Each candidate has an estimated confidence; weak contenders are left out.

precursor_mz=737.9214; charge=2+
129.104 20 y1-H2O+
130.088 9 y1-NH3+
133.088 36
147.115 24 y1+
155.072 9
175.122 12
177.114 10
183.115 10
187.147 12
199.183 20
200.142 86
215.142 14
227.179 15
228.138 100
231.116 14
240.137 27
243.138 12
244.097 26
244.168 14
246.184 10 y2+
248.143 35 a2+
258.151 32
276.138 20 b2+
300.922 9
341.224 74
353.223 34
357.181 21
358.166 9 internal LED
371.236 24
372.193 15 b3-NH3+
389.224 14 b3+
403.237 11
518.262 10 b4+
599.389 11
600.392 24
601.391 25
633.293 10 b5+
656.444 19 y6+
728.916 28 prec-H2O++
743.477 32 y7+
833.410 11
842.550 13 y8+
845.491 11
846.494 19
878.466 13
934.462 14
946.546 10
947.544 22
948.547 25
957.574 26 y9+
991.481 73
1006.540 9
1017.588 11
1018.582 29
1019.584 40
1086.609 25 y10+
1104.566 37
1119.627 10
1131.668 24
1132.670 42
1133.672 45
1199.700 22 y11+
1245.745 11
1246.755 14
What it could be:
  QFLEDVSPTVIVK 0.99
Calculated monoisotopic mass: 1473.8079 Da; Mass error: +13.8 ppm; Explained intensity: 23%; Backbone bonds with an ion: 8 of 12; Species: Brochothrix thermosphacta; Residues the ladder does not order: Q1-F2, P8-I11

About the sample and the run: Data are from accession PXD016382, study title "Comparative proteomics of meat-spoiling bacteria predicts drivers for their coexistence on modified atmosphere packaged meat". Sample conditions: material: bacterial cells; medium: meat simulation medium; time: exponential growth phase. The protein sample was treated with trypsin for digestion. Tandem mass spectra were obtained on Q Exactive HF-X by means of HCD fragmentation.